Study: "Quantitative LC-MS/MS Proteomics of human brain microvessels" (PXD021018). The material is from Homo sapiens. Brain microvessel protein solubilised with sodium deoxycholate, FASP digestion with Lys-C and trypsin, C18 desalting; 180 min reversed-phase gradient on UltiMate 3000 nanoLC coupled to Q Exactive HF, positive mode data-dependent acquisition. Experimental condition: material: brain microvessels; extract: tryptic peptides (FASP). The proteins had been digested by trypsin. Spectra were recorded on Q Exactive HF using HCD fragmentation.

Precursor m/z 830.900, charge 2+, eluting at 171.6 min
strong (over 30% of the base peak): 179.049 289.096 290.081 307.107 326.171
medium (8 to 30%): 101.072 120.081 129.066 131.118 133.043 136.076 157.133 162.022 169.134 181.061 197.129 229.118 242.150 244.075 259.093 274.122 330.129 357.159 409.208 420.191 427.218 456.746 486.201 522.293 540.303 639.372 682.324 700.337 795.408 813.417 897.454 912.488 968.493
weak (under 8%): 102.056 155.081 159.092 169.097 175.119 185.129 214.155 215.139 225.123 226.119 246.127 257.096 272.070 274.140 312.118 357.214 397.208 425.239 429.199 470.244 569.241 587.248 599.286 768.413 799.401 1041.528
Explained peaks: 101.072: Q immonium | 102.056: E immonium | 133.043: C(cam) immonium | 179.049: y(1) | 246.127: a(2) | 274.122: b(2) | 289.096: y(2)-H2O | 290.081: y(2)-NH3 | 307.107: y(2) | 312.118: int EEA-H2O | 326.171: int PVE | 330.129: int EEA | 357.159: int C(+57.02)PV | 420.191: y(3) | 427.218: int PVET | 429.199: int VEEA | 470.244: b(4) | 486.201: int C(+57.02)PVE | 540.303: int PVETL | 599.286: b(5) | 639.372: int PVETLV | 682.324: b(6)-H2O | 700.337: b(6) | 795.408: b(7)-H2O | 813.417: b(7) | 912.488: b(8) | 1041.528: b(9)
Candidate peptides:
- IC(+57.02)PVETLVEEAIQC(+57.02) (prob. 0.99)
Modified residues: carbamidomethylation on C2 and carbamidomethylation on C14; Share of listed intensity explained: 62%; Organism: Homo sapiens; Neutral mass: 1659.785 Da; Order not fixed by the main ion series: I1-C2, P3-V4, E10-A11